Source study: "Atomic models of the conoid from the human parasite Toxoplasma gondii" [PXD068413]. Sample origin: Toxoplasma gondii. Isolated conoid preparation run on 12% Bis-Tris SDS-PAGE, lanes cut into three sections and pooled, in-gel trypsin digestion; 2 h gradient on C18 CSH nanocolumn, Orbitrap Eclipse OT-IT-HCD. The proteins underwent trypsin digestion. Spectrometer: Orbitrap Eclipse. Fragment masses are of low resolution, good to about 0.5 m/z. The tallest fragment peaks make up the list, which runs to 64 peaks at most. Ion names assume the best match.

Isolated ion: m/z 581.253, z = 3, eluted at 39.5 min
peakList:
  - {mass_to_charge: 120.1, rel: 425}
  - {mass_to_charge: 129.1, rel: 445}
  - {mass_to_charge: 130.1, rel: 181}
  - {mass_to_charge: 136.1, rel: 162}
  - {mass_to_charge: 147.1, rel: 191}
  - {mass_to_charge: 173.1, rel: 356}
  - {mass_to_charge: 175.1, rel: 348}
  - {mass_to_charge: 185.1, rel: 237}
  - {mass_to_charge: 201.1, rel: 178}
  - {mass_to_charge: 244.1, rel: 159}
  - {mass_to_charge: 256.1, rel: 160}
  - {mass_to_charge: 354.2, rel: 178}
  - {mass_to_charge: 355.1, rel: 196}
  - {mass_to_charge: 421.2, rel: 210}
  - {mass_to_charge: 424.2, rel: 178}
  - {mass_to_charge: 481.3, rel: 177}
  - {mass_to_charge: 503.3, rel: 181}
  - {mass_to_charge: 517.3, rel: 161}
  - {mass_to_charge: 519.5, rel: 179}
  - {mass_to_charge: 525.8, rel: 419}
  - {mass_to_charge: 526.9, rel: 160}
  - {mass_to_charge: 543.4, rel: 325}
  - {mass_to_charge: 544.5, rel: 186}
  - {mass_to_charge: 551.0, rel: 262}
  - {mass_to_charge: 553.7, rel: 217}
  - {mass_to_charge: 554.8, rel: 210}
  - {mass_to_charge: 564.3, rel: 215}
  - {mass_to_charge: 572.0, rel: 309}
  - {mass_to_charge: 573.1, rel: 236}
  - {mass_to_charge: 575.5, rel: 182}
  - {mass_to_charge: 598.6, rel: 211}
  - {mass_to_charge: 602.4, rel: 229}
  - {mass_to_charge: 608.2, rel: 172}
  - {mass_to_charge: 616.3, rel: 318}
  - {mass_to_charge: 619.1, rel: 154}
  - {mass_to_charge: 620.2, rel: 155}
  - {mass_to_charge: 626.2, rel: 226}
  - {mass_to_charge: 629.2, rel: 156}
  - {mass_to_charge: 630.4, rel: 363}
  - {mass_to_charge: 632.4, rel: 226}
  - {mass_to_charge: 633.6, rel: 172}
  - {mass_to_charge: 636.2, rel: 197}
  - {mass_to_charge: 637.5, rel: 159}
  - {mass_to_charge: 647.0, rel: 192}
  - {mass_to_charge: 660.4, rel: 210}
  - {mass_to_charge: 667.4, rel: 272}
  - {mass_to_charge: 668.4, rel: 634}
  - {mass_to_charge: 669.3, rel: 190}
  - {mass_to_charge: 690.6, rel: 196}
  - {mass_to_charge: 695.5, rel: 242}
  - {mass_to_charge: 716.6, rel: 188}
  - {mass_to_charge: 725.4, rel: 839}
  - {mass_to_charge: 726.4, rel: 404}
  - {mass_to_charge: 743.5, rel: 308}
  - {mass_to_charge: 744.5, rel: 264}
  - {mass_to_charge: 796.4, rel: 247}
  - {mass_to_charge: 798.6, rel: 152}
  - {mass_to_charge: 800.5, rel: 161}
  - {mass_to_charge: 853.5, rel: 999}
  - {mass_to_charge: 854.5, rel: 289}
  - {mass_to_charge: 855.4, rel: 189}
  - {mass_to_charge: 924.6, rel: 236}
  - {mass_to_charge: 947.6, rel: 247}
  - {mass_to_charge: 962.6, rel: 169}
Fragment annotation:
y1+: 175.1
y3+: 421.2
y5+: 668.4
y6+: 725.4
y7+: 796.4
y8+: 853.5
y9+: 924.6
b2+: 201.1
b6+: 517.3
b7+: 616.3
a2+: 173.1
p-H2O+++: 575.5
immonium F: 120.1
y5+ iso1: 669.3
y6+ iso1: 726.4
y8+ iso1: 854.5
Best candidate: EADGSGVDSAGAGSC[+57.0215]FVR
Certainty: 99%
Modified residues: carbamidomethylation on C15 | Monoisotopic mass: 1740.7373 Da | Explained intensity: 37% | Protein: Uncharacterized protein (TGME49_234270, S8GEH3) | Position in protein: 562-579 | Organism: Toxoplasma gondii | Measured neutral mass: 1740.737 Da | Order taken from the database: E1-A2, D3-G6, D8-S9, S14-C15, F16-V17